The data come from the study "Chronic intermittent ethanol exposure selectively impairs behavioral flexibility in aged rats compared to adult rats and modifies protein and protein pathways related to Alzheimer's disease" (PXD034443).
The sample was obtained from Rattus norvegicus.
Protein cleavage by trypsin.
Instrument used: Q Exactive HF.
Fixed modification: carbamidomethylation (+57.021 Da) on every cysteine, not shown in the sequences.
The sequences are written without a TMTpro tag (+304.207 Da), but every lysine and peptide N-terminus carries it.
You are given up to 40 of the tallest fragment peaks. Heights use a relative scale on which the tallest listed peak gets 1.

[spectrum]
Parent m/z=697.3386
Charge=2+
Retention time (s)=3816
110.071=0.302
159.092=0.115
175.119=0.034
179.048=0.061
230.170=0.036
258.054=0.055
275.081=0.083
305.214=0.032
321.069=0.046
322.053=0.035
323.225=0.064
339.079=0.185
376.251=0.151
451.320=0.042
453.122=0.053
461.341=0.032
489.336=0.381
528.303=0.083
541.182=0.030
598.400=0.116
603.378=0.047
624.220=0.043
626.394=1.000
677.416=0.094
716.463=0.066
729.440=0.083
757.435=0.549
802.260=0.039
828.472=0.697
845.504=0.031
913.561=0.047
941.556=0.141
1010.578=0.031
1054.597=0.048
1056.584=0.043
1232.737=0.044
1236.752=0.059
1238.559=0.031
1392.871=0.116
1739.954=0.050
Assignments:
179.048 y1
339.079 y2
453.122 y3
376.251 b1
489.336 b2
626.394 b3
757.435 b4
828.472 b5
941.556 b6
528.303 b7++
321.069 y2-H2O
461.341 a2
598.400 a3
729.440 a4
913.561 a6
275.081 internal-NC
110.071 imm. H
305.214 whole tag
Suggested sequence: AIHMALNCC (confidence 99%)
Chemical formula: C51[13C]7H97N15[15N]2O16S3 | Cleavages seen: 8 of 8 | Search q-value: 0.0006 | Measured neutral mass: 1392.663 Da | Specificity: one end was not made by the enzyme | Residues whose order the peaks leave open: none